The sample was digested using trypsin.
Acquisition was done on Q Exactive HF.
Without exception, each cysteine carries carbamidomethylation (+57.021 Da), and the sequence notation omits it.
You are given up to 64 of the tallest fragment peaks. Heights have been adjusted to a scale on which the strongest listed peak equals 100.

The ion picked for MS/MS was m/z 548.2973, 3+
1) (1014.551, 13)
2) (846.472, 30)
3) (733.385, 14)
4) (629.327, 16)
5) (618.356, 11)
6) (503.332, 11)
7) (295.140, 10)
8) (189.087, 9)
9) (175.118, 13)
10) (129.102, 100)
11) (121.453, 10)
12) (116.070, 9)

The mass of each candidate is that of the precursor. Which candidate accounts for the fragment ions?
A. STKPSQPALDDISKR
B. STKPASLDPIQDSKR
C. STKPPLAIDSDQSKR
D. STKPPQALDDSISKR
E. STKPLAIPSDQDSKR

Answer: A
b and y ions matched: 8 for A, 2 for B, 2 for C, 3 for D and 2 for E.

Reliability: firm, 99%
Identified fragments: 846.47 = y7, 629.33 = b6, 733.39 = y6, 1014.55 = y9, 175.12 = y1, 618.36 = y5, 503.33 = y4, 189.09 = b2